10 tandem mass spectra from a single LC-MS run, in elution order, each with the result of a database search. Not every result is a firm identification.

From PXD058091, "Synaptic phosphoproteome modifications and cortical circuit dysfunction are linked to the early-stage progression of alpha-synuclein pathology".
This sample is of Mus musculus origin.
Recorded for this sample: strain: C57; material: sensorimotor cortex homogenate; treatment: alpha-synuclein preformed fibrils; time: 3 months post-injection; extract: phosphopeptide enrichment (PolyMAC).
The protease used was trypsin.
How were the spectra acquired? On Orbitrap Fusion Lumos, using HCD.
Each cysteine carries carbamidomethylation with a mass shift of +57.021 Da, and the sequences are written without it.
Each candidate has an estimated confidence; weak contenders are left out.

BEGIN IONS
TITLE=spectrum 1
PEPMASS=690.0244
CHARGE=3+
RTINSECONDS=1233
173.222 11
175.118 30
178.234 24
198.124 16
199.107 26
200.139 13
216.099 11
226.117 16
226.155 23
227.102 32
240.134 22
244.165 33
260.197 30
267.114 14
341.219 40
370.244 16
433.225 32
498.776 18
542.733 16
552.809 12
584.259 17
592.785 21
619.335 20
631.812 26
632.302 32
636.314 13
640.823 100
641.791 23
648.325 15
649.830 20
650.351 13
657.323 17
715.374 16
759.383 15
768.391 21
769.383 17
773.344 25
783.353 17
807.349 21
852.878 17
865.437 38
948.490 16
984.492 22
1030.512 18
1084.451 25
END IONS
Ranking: {"IPAKTTPSPKT(ph)PPGSGEPPK as its M+1 isotope": "tentative", "IPAKTTPS(ph)PKTPPGSGEPPK as its M+1 isotope": "speculative", "IPAKTT(ph)PSPKTPPGSGEPPK as its M+1 isotope": "speculative"}
Ions assigned (first sequence): 244.165 -> y2, 341.219 -> y3, 768.391 -> y8, 865.437 -> y9, 433.225 -> y9(2+), 636.314 -> y12(2+), 650.351 -> b12(2+), 226.155 -> y2-H2O, 948.490 -> y10-H3PO4

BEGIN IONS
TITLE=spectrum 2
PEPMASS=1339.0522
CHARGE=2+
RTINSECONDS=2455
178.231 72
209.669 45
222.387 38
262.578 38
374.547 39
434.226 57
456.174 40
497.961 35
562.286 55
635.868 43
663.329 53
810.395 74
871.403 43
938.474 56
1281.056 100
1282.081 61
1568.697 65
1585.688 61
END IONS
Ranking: {"S(ph)QSEEQSEASSEHLEQFTQSAEK as its M+1 isotope": "tentative"}
Ions assigned: 434.226 -> y4, 562.286 -> y5, 663.329 -> y6, 810.395 -> y7, 938.474 -> y8

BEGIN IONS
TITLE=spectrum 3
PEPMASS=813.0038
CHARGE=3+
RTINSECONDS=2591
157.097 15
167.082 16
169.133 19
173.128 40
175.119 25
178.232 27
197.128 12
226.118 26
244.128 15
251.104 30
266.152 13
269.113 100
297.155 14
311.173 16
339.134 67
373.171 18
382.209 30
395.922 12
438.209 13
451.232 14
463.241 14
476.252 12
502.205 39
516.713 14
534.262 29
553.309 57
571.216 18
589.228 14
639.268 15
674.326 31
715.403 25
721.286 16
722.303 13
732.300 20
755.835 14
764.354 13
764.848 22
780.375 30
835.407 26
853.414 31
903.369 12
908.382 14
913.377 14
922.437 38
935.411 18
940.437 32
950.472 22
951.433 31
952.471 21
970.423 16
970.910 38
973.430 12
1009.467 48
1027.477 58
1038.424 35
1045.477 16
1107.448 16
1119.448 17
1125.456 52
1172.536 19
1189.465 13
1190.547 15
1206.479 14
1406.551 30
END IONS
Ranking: {"DKEETEGNESSEATS(ph)PVNAIYS": "fair", "DKEETEGNESSEAT(ph)SPVNAIYS": "speculative"}
Taxon: Mus musculus
Ions assigned (first sequence): 269.113 -> y2, 244.128 -> b2, 373.171 -> b3, 502.205 -> b4, 732.300 -> b6, 903.369 -> b8, 516.713 -> b9(2+), 1119.448 -> b10, 1206.479 -> b11, 1406.551 -> b13, 251.104 -> y2-H2O, 913.377 -> y8-NH3, 226.118 -> b2-H2O, 1189.465 -> b11-NH3, 311.173 -> internal-PVN, 382.209 -> internal-PVNA

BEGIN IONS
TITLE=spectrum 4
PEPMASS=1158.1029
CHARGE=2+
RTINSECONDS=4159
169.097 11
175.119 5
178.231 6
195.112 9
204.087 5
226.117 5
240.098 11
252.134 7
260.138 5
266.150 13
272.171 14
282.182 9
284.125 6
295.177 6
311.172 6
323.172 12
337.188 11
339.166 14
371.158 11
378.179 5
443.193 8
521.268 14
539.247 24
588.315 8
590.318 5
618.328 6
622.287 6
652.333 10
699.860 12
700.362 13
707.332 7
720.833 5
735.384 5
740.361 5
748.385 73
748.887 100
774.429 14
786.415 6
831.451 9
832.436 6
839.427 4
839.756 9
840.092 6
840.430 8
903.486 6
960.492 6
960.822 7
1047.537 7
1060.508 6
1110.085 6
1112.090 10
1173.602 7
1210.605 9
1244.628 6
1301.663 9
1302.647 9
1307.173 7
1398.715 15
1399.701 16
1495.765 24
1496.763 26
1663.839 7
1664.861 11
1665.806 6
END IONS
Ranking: {"IPADSPAPAPPGPTGSAGPPGPPGPR": "good"}
Calculated mass: 2314.1706 Da
Error: +8.9 ppm
Explained intensity: 60%
Cleavages seen: 10 of 25
Taxon: Mus musculus
Ions assigned: 175.119 -> y1, 272.171 -> y2, 774.429 -> y8, 831.451 -> y9, 1244.628 -> y14, 1301.663 -> y15, 1398.715 -> y16, 699.860 -> y16(2+), 1495.765 -> y17, 748.385 -> y17(2+), 1663.839 -> y19, 832.436 -> y19(2+), 282.182 -> b3, 652.333 -> b7, 226.117 -> internal-AGP, 252.134 -> internal-PPG, 266.150 -> internal-PAP, 284.125 -> internal-PAD, 323.172 -> internal-APPG, 337.188 -> internal-PAPA, 371.158 -> internal-PADS, 539.247 -> internal-PADSPA, 700.362 -> y16(2+) iso1, 748.887 -> y17(2+) iso1, 1496.763 -> y17 iso1

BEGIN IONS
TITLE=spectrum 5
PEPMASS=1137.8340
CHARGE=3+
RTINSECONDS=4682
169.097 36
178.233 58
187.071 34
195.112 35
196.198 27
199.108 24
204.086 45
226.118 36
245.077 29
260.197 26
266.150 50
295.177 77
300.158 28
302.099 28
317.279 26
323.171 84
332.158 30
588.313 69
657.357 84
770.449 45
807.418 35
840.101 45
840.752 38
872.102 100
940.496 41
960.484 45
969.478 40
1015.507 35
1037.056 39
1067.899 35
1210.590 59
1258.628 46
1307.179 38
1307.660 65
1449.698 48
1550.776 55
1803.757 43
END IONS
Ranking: {"LSDGEYIS(ph)DGEEGEDAITGDTDKYLGPQDLK as its M+1 isotope": "speculative", "LSDGEY(ph)ISDGEEGEDAITGDTDKYLGPQDLK as its M+1 isotope": "speculative", "LS(ph)DGEYISDGEEGEDAITGDTDKYLGPQDLK as its M+1 isotope": "speculative"}
Ions assigned (first sequence): 260.197 -> y2, 657.357 -> y6, 770.449 -> y7, 1449.698 -> y13, 1550.776 -> y14

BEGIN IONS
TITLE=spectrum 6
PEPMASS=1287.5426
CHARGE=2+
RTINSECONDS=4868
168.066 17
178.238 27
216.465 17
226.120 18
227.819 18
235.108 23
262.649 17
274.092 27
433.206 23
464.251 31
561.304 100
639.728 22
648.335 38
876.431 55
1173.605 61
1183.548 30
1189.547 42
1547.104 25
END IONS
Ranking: {"YAY(ph)FN(deam)GCSSPTAPLSPMSPPGYK as its M+1 isotope": "tentative", "YAYFNGCSS(ph)PTAPLSPMSPPGYK as its M+2 isotope": "speculative", "YAYFNGCS(ph)SPTAPLSPMSPPGYK as its M+2 isotope": "speculative"}
Taxon: Mus musculus
Ions assigned (first sequence): 464.251 -> y4, 561.304 -> y5, 648.335 -> y6, 876.431 -> y8, 1173.605 -> y11, 235.108 -> b2

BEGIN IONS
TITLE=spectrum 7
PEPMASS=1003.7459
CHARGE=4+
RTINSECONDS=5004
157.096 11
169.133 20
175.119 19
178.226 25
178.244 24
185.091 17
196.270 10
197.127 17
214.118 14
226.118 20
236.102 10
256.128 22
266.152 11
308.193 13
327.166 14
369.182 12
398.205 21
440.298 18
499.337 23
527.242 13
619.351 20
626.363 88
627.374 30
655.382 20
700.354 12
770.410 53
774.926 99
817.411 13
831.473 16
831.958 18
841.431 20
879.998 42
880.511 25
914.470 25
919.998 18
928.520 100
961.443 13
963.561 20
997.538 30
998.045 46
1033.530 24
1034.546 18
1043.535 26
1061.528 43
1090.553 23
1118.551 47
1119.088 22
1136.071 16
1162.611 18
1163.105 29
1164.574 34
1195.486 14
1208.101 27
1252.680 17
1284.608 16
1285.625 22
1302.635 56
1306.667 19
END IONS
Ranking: {"RGLLSQN(deam)GSFGPSPVSGGECS(ph)PPLPAEPPGRPLSATLSR as its M+1 isotope": "good"}
Calculated mass: 4009.9357 Da
Explained intensity: 62%
Cleavages seen: 15 of 38
Taxon: Mus musculus
Ions assigned: 175.119 -> y1, 626.363 -> y12(2+), 774.926 -> y15(2+), 831.473 -> y16(2+), 879.998 -> y17(2+), 928.520 -> y18(2+), 619.351 -> y18(3+), 1285.625 -> y38(3+), 440.298 -> b4, 655.382 -> b6, 770.410 -> b7, 914.470 -> b9, 1061.528 -> b10, 1118.551 -> b11, 1302.635 -> b13, 700.354 -> b14(2+), 919.998 -> y18-NH3(2+), 1136.071 -> y22-H3PO4(2+), 1164.574 -> y23-H3PO4(2+), 1208.101 -> y24-H3PO4(2+), 1043.535 -> b10-H2O, 1284.608 -> b13-H2O, 841.431 -> b18-H2O(2+), 157.096 -> internal-PS-CO, 169.133 -> internal-PV-CO, 185.091 -> internal-PS, 197.127 -> internal-PV, 398.205 -> internal-PVSGG, 527.242 -> internal-PVSGGE

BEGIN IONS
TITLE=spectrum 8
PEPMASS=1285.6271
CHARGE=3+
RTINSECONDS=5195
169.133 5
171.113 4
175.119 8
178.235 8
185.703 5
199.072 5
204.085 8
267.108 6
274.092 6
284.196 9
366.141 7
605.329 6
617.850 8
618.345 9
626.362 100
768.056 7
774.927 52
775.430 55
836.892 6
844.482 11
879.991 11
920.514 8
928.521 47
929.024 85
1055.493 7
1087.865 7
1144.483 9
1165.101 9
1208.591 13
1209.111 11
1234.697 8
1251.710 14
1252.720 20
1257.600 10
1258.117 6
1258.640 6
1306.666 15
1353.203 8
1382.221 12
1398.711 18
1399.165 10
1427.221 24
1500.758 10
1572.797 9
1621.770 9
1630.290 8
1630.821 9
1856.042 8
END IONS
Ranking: {"GLLSQNGSFGPS(ph)PVSGGECSPPLPAEPPGRPLSATLSR as its M+1 isotope": "speculative", "GLLSQNGSFGPSPVSGGECS(ph)PPLPAEPPGRPLSATLSR as its M+1 isotope": "speculative", "GLLSQNGSFGPSPVS(ph)GGECSPPLPAEPPGRPLSATLSR as its M+1 isotope": "speculative", "GLLSQNGS(ph)FGPSPVSGGECSPPLPAEPPGRPLSATLSR as its M+1 isotope": "speculative"}
Ions assigned (first sequence): 175.119 -> y1, 844.482 -> y8, 1251.710 -> y12, 626.362 -> y12(2+), 774.927 -> y15(2+), 879.991 -> y17(2+), 1856.042 -> y18, 928.521 -> y18(2+), 171.113 -> b2, 284.196 -> b3, 1234.697 -> y12-NH3, 617.850 -> y12-NH3(2+), 1165.101 -> y23-NH3(2+), 1208.591 -> y24-NH3(2+), 1258.117 -> y25-NH3(2+), 1306.666 -> y26-NH3(2+), 605.329 -> internal-PPLPAE, 775.430 -> y15(2+) iso1, 929.024 -> y18(2+) iso1, 1252.720 -> y12 iso1

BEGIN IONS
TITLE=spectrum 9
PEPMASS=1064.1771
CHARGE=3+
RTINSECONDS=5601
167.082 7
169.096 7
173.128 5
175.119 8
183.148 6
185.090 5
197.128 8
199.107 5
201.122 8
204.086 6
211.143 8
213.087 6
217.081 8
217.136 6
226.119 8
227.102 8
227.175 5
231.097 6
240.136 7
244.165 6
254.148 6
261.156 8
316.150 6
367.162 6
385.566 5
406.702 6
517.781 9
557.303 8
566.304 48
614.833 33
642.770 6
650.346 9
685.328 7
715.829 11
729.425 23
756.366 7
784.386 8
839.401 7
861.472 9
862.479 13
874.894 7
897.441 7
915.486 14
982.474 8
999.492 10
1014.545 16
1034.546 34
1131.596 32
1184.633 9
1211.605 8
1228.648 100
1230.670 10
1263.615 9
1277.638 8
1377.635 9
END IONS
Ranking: {"HTGEKPYECAECGKSFSVNSVLRLHER": "speculative"}
Ions assigned: 175.119 -> y1, 204.086 -> b4-H2O(2+), 642.770 -> b11-H2O(2+)

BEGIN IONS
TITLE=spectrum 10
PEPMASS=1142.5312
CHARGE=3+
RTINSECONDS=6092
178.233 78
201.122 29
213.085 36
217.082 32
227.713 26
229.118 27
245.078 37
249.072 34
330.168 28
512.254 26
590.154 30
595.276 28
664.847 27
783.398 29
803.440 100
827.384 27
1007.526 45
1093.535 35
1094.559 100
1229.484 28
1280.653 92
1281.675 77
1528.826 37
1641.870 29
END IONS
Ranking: {"LDFS(ph)CQENLLQDLSDDGISVSGFPLSSPFR as its M+2 isotope": "tentative", "LDFSCQENLLQDLS(ph)DDGISVSGFPLSSPFR as its M+2 isotope": "speculative"}
Ions assigned (first sequence): 803.440 -> y7, 1007.526 -> y9, 1094.559 -> y10, 1280.653 -> y12, 783.398 -> y15(2+), 229.118 -> b2, 201.122 -> a2